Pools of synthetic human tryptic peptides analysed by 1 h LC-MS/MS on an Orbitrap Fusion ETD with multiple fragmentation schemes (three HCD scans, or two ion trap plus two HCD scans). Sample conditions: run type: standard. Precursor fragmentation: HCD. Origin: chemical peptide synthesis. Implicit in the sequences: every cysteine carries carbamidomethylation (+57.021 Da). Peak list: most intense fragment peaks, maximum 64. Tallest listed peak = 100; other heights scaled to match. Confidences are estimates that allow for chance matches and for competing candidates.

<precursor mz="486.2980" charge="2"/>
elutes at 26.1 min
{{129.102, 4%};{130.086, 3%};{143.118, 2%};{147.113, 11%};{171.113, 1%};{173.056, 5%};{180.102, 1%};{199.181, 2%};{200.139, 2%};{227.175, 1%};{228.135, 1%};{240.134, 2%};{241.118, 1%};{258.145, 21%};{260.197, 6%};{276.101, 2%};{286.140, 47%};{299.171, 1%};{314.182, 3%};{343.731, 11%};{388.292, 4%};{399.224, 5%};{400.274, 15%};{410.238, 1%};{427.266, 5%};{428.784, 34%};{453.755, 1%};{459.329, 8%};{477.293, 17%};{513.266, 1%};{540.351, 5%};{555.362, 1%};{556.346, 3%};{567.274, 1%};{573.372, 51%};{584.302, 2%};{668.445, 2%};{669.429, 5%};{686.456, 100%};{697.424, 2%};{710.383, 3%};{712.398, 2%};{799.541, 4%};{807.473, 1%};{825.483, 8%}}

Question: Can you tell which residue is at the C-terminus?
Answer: Residue: lysine (K).

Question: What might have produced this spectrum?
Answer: DGIINAKIK
Est. probability: 0.99

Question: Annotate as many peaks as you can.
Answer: y1-H2O+ (129.102) | y1-NH3+ (130.086) | int(GI-CO) (143.118) | y1+ (147.113) | int(GI) (171.113) | b2+ (173.056) | int(II-CO) (199.181) | int(AK) (200.139) | int(II) (227.175) | int(IN) (228.135) | a3+ (258.145) | y2+ (260.197) | b3+ (286.140) | int(INA) (299.171) | int(NAK) (314.182) | y6++ (343.731) | y3+ (388.292) | b4+ (399.224) | y7++ (400.274) | int(INAK) (427.266) | y8++ (428.784) | y4+ (459.329) | prec-H2O++ (477.293) | b5+ (513.266) | y5-NH3+ (556.346) | b6-NH3+ (567.274) | y5+ (573.372) | b6+ (584.302) | y6-NH3+ (669.429) | y6+ (686.456) | b7+ (712.398) | y7+ (799.541) | b8-H2O+ (807.473) | b8+ (825.483)

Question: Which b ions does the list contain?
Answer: b2, b3, b4, b5, b6, b7 and b8.

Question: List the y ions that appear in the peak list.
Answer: y1, y2, y3, y4, y5, y6, y7 and y8.

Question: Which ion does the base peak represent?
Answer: m/z 686.456: y6+, the last 6 residues (INAKIK), charge 1+.

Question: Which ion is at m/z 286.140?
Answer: Ion b3+ is the peak at m/z 286.140: the first 3 residues (DGI), charge 1+.